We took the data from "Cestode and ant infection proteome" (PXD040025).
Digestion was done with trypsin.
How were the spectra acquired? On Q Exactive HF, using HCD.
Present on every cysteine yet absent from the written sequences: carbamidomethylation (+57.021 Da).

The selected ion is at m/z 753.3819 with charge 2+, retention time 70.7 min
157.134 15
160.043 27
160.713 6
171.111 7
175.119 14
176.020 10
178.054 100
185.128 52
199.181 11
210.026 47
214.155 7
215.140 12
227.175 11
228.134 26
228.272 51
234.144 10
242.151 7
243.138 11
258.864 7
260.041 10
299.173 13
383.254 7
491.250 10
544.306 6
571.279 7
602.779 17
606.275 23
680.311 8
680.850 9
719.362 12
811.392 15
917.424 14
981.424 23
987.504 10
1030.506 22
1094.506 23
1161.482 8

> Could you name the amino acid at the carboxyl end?
K (lysine).

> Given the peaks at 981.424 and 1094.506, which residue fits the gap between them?
Measured gap 113.082 versus residue mass 113.084: a match to leucine or isoleucine (L/I).

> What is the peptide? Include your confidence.
LAVQLDM[+15.9949]IDEQSK [99%]

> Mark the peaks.
157.134 a2+, 185.128 b2+, 234.144 y2+, 299.173 int AVQ, 491.250 y4+, 602.779 y10-H2O++, 606.275 y5+, 719.362 y6+, 917.424 y8-CH4SO+, 981.424 y8+, 1030.506 y9-CH4SO+, 1094.506 y9+

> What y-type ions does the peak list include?
y2, y4, y5, y6, y8 and y9.

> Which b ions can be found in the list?
b2.